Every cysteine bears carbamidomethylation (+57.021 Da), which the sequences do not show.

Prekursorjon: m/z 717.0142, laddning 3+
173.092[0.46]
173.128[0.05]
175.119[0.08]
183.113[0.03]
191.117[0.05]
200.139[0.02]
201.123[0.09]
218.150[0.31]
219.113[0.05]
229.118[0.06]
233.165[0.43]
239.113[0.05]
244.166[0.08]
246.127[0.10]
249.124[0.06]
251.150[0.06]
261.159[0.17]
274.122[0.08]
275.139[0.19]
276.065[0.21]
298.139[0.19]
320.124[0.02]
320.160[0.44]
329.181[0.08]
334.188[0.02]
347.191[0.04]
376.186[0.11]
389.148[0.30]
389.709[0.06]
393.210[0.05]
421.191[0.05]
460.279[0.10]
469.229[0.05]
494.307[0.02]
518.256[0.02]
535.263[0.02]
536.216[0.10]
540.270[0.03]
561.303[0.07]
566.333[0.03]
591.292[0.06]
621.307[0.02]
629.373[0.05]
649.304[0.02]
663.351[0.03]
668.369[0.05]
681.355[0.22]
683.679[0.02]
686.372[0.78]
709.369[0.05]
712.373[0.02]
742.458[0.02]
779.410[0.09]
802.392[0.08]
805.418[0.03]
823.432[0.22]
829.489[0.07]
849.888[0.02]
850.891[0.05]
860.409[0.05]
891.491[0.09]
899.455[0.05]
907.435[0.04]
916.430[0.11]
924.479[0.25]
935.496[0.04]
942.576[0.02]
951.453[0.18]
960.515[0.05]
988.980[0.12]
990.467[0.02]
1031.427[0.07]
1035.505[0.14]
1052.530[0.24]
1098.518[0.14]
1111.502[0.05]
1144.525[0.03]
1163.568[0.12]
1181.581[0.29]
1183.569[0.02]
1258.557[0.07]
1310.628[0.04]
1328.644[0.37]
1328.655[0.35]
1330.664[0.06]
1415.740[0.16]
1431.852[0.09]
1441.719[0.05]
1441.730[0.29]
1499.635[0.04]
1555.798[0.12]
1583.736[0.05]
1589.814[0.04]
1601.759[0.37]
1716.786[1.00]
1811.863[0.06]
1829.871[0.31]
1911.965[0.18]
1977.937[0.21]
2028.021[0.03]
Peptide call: TAFLDCLFEQTHPELEAK (confidence 99%)
Modified residues: only the fixed ones
Monoisotopic mass: 2148.0198 Da
Precursor error: +0.5 ppm
Bond coverage: 14 of 17
Protein: 116 kDa U5 small nuclear ribonucleoprotein component (NEMVEDRAFT_v1g189775, A7SGZ8)
Location: 144-161
Taxon: Nematostella vectensis
Neutral mass: 2148.021 Da
Peaks accounted for: [(173.092, "b2"), (191.117, "int(AF-CO)"), (200.139, "y2-H2O"), (201.123, "y2-NH3"), (218.150, "y2"), (219.113, "int(AF)"), (229.118, "int(LD)"), (233.165, "int(FL-CO)"), (239.113, "int(TH)"), (246.127, "int(CL-CO)"), (261.159, "int(FL)"), (274.122, "int(CL)"), (276.065, "int(DC)"), (320.160, "b3"), (329.181, "y3-H2O"), (347.191, "y3"), (376.186, "int(FLD)"), (389.148, "int(LDC)"), (421.191, "int(CLF)"), (460.279, "y4"), (469.229, "int(PELE)"), (518.256, "y9-NH3++"), (536.216, "int(FLDC)"), (540.270, "int(PELEA)"), (591.292, "y10++"), (668.369, "y6-H2O"), (686.372, "y6"), (712.373, "y12-H2O++"), (805.418, "y7-H2O"), (823.432, "y7"), (849.888, "y14-H2O++"), (924.479, "y8"), (988.980, "y16++"), (1035.505, "y9-NH3"), (1052.530, "y9"), (1163.568, "y10-H2O"), (1181.581, "y10"), (1310.628, "y11-H2O"), (1328.644, "y11"), (1441.730, "y12"), (1583.736, "y13-H2O"), (1601.759, "y13"), (1716.786, "y14"), (1811.863, "y15-H2O"), (1829.871, "y15")]

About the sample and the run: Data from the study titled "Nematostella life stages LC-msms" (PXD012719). Species of origin: Nematostella vectensis. Peptides were generated by digestion with trypsin. The instrument in this experiment was Q Exactive. These are deconvoluted peaks, so an ion of higher charge, the precursor included, can appear at its 1+ m/z.